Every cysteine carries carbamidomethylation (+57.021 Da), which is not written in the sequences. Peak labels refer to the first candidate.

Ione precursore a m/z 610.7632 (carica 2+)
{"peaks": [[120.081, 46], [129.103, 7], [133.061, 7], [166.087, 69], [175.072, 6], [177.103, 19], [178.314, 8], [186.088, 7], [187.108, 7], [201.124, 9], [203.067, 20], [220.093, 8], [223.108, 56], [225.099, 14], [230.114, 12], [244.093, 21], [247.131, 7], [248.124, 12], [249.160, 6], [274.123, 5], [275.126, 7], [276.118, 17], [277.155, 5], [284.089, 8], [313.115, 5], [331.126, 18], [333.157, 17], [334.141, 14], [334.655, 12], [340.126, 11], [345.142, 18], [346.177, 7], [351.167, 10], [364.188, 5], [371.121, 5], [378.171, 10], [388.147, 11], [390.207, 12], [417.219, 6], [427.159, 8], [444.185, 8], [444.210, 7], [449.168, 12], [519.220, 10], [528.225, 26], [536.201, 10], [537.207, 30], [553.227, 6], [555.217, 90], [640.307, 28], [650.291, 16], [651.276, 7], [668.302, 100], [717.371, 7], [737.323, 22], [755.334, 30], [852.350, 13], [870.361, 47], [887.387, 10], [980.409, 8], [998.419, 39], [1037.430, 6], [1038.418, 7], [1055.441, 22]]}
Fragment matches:
166.087,y1 +F
223.108,y2 +G
351.167,y3 +Q
553.227,y5 +SD
225.099,b2 +HS
340.126,b3 +D
427.159,b4 +S
555.217,b5 +Q
668.302,b6 +I
334.655,b6++
755.334,b7 +S
378.171,b7++
870.361,b8 +D
998.419,b9 +Q
1055.441,b10 +G
528.225,b10++
333.157,y3-H2O
334.141,y3-NH3
449.168,y4-NH3
536.201,y5-NH3
537.207,b5-H2O
650.291,b6-H2O
651.276,b6-NH3
737.323,b7-H2O
852.350,b8-H2O
980.409,b9-H2O
1037.430,b10-H2O
1038.418,b10-NH3
519.220,b10-H2O++
640.307,a6
175.072,internal-SD-CO
186.088,internal-QG
201.124,internal-IS
203.067,internal-SD
244.093,internal-DQ
313.115,internal-DSQ-H2O
331.126,internal-DSQ
388.147,internal-SDQG
444.210,internal-DSQI
120.081,immonium F
Best match: HSDSQISDQGF (prob. 99%)
Modifications: none
Mass error: +1.1 ppm
Cleavages seen: 9 of 10
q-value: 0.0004
From protein: Cubilin (CUBN, O60494)
Residues: 685-695
Protein's organism: Homo sapiens
Observed mass: 1219.512 Da

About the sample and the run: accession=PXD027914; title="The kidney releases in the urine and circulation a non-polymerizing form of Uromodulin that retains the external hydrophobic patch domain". organism=Homo sapiens. The protease used was chymotrypsin. Spectra were acquired by HCD fragmentation.